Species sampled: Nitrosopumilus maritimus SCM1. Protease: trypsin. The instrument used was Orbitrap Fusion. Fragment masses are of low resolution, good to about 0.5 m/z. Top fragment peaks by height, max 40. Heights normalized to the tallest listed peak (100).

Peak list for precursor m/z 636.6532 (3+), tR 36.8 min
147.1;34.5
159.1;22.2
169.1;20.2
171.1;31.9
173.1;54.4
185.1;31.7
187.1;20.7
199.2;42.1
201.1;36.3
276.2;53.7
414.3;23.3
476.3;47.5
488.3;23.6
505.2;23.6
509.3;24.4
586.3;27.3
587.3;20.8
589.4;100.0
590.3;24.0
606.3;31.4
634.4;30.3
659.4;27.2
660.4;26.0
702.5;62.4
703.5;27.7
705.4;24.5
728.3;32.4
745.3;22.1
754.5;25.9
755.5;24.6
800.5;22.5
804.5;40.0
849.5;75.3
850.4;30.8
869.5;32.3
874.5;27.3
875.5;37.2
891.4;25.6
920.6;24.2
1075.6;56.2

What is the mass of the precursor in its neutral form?
In daltons, 1906.938, from (m/z − 1.00728) × 3.

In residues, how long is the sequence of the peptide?
18 residues in total.

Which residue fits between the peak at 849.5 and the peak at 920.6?
That is a gap of 71.1, so it matches alanine (A) (residue mass 71.0).

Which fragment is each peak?
| m/z | ion |
|---|---|
| 147.1 | y1 |
| 276.2 | y2 or b3 |
| 476.3 | y4 |
| 488.3 | b5-17 |
| 505.2 | b5 |
| 509.3 | y9(2+) |
| 586.3 | b6-18 |
| 589.4 | y5 |
| 590.3 | y5 isotope |
| 702.5 | y6 or y13(2+) |
| 849.5 | y7 |
| 850.4 | y7 isotope |
| 891.4 | b9 |
| 920.6 | y8 |

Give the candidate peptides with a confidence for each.
GAFQTVGDDPAFIIAEEK, 0.99

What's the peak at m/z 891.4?
The signal at m/z 891.4 corresponds to b9, namely the first 9 residues (GAFQTVGDD), charge 1+.

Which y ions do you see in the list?
y1, y4, y5, y7, y8 and y9.

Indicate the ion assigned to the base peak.
It is y5 at m/z 589.4: the last 5 residues (IAEEK), charge 1+.